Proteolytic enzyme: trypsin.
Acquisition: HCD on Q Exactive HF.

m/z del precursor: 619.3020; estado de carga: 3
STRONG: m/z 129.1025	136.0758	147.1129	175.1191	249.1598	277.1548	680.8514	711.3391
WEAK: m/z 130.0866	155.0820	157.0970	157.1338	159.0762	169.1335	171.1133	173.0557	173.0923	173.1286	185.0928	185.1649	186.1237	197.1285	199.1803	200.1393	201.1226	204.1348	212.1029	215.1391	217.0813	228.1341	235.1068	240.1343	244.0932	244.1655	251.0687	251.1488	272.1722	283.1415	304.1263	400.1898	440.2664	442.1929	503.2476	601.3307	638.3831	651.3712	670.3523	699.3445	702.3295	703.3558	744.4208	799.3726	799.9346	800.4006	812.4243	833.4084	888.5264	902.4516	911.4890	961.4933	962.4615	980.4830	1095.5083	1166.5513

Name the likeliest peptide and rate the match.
{"LYASPGTADFYTEHGVK": "firm, 99%"}

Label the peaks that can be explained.
129.1025 = y1-H2O; 130.0866 = y1-NH3; 136.0758 = imm. Y; 147.1129 = y1; 249.1598 = a2; 277.1548 = b2; 440.2664 = y4; 442.1929 = internal-PGTAD; 670.3523 = y6; 702.3295 = y13-H2O^2+; 711.3391 = y13^2+; 833.4084 = y7; 980.4830 = y8; 1095.5083 = y9; 1166.5513 = y10

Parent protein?
Uncharacterized protein (pdam_00010231, A0A3M6TAW6, Pocillopora damicornis), residues 1361 to 1377 (other genes whose proteins hold it: 1).

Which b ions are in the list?
b2.